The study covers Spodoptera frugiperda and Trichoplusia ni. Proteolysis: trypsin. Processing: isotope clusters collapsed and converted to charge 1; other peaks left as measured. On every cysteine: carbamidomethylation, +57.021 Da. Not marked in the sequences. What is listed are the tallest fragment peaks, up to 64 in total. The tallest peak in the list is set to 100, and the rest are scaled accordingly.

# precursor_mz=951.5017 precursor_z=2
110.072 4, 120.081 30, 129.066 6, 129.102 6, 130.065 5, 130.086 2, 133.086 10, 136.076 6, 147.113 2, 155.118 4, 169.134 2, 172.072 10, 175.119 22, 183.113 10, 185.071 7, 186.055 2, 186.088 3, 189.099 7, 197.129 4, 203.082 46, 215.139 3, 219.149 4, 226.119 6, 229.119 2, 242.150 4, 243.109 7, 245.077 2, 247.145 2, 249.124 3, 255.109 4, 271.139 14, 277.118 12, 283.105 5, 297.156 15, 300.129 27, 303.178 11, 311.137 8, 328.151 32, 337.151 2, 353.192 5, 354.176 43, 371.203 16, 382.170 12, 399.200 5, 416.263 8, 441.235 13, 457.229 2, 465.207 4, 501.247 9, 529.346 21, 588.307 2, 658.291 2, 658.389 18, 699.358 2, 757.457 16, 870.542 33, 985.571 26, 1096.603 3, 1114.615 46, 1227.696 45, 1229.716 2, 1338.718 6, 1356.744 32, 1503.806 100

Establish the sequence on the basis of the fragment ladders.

The neutral mass calculated from the precursor m/z 951.5017 and charge 2+ is 1900.989 Da.

y ladder as read from the C-terminus, with water plus a proton (19.018) as the base:
y1 175.119: +156.101 = R
y2 303.178: +128.059 = Q
y3 416.263: +113.085 = L/I
y4 529.346: +113.083 = L/I
y5 658.389: +129.043 = E
y6 757.457: +99.068 = V
y7 870.542: +113.085 = L/I
y8 985.571: +115.029 = D
y9 1114.615: +129.044 = E
y10 1227.696: +113.081 = L/I
y11 1356.744: +129.048 = E
y12 1503.806: +147.062 = F
Interval from the last y ion to the full peptide (MH+): 398.19 = a gap that this step does not resolve

Starting from a proton (1.007), the b series reads from the N-terminus:
b 129.066: +128.059 = a gap (could be Q, or A + G, in either order)
b 243.109: +114.043 = N
b 300.129: +57.020 = G
b 399.200: +99.071 = V

These singly charged ions give only part of the sequence: <128.059>NGVFELEDLVELLQR. Mass does not tell L from I, so L stands for either.

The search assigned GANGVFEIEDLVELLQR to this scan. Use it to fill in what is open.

GA accounts for the 128.059 gap (calc. 128.059).
Calculated mass 1900.989 Da; observed 1900.989 Da.

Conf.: very high
Interpreted peaks:
ion	m/z
imm. F	120.081
b2	129.066
internal-NG	172.072
y1	175.119
internal-AN	186.088
internal-VF-28	219.149
internal-DL	229.119
internal-LQ	242.150
b3	243.109
internal-ED	245.077
internal-VF	247.145
internal-FE-28	249.124
internal-NGV	271.139
internal-FE	277.118
b4-17	283.105
b4	300.129
y2	303.178
a5	371.203
b5-17	382.170
b5	399.200
y3	416.263
internal-EDLV	457.229
y4	529.346
y5	658.389
y6	757.457
y7	870.542
y8	985.571
y9-18	1096.603
y9	1114.615
y10	1227.696
y11-18	1338.718
y11	1356.744
y12	1503.806